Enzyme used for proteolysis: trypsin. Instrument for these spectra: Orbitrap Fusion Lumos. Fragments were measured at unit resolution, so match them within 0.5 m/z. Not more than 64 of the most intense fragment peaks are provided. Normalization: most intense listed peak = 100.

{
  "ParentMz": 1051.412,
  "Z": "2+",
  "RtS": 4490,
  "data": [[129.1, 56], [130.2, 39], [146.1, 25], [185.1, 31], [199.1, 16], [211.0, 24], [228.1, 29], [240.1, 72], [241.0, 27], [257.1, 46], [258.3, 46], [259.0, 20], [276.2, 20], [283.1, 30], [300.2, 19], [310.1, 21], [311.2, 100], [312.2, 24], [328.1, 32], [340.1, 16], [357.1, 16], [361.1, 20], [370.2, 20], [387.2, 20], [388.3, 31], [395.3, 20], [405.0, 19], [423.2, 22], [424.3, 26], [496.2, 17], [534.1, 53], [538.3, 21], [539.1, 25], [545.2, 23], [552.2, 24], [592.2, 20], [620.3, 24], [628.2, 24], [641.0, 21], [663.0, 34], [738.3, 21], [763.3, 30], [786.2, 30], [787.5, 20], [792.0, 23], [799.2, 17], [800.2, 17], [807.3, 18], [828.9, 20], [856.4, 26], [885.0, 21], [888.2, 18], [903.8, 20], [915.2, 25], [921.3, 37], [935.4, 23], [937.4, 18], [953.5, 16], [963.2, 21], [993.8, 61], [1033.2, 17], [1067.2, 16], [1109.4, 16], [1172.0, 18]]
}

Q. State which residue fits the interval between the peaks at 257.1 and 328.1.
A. The interval measures 71.0 and matches alanine (A), residue mass 71.0.

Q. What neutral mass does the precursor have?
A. 2100.809 Da, calculated as (m/z − 1.00728) × 2.

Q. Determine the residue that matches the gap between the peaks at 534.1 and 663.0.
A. Difference 128.9, in line with glutamate (E) (residue mass 129.0).

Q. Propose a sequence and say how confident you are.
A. QQAIDAS[Phospho]EEEEEEEEEK
Est. probability: 0.99

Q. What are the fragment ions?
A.
y2 276.2
y3 405.0
y4 534.1
y5 663.0
y7 921.3
y11²⁺ 738.3
b2 257.1
b3 328.1
y1-H2O 129.1
y8-NH3 1033.2
b2-NH3 240.1
b3-H2O 310.1
b3-NH3 311.2
b4-H2O 423.2
b5-H2O 538.3
b5-NH3 539.1
a3 300.2

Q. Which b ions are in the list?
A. b2 and b3.

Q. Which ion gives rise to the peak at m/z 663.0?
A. m/z 663.0 corresponds to y5, i.e. the last 5 residues (EEEEK), charge 1+.